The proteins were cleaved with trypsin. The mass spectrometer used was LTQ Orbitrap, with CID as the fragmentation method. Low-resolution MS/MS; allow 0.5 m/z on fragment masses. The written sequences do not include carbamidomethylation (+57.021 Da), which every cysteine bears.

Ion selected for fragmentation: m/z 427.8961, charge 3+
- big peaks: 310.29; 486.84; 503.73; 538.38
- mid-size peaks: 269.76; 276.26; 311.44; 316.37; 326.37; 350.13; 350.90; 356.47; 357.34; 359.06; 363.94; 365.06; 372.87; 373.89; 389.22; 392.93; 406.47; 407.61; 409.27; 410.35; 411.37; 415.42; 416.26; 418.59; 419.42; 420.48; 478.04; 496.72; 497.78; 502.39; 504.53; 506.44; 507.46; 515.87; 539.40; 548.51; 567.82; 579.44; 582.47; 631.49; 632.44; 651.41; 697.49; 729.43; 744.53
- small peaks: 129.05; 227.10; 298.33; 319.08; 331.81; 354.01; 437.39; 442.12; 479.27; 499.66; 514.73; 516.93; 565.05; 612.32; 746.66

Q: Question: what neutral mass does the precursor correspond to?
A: 1280.666 Da, the result of (m/z minus 1.00728) times 3.

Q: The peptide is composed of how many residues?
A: Peptide length = 10 residues.

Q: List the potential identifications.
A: FKPEELIDYK
Est. probability: 99%
Other possibilities: -

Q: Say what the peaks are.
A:
310.29,y2
538.38,y4
269.76,y4 2+
651.41,y5
326.37,y5 2+
503.73,y8 2+
567.82,y9 2+
276.26,b2
502.39,b4
631.49,b5
316.37,b5 2+
744.53,b6
372.87,b6 2+
486.84,b8 2+
363.94,b6-H2O 2+
478.04,b8-H2O 2+
539.40,y4 13C
632.44,b5 13C

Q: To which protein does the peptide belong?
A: Nucleoside diphosphate kinase B (Nme2, Q01768), residues 134 to 143 (other genes whose proteins hold it: 1).